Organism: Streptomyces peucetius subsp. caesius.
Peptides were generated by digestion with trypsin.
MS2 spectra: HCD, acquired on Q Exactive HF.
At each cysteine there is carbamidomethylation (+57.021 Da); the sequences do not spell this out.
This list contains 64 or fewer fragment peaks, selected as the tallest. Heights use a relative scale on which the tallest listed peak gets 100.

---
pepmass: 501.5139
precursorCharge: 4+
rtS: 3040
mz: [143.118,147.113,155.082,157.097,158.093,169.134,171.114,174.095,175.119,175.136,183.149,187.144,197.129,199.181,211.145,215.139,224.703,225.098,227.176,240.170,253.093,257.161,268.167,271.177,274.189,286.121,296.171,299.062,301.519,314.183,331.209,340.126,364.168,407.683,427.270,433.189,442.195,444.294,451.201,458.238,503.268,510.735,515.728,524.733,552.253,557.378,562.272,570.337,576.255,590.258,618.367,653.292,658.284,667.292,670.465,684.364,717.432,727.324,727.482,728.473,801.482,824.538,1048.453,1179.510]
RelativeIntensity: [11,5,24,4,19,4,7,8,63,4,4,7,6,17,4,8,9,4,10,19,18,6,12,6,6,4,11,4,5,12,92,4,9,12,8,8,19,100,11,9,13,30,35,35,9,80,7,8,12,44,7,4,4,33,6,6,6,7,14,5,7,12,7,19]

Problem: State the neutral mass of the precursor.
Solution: 2002.026 Da, found by subtracting 1.00728 from the m/z and multiplying the difference by 4.

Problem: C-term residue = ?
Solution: Arginine, written R.

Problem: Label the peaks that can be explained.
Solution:
175.119 y1
274.189 y2
331.209 y3
444.294 y4
557.378 y5
670.465 y6
727.482 y7
824.538 y8
253.093 b2
340.126 b3
727.324 b6
364.168 b6^2
407.683 b7^2
451.201 b8^2
1048.453 b9
524.733 b9^2
1179.510 b10
667.292 b12^2
158.093 y1-NH3
257.161 y2-NH3
314.183 y3-NH3
427.270 y4-NH3
442.195 b8-H2O^2
515.728 b9-H2O^2
658.284 b12-H2O^2
225.098 a2
143.118 internal GI-CO
155.082 internal PG
157.097 internal GV
171.114 internal GI
199.181 internal IL-CO
227.176 internal IL
268.167 internal PGI
286.121 internal MPG
433.189 internal FMPG

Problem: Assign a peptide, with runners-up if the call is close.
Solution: HDSLHHSSFMPGILLGVR
ID confidence: very high, 99%
Other contenders: -

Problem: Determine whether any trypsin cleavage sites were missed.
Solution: It has none.

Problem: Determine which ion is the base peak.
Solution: Assignment for m/z 444.294: y4, i.e. the last 4 residues (LGVR), charge 1+.

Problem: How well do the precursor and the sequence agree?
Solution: The error is +2.9 ppm relative to the theoretical m/z of 501.5125.

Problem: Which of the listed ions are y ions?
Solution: y1, y2, y3, y4, y5, y6, y7 and y8.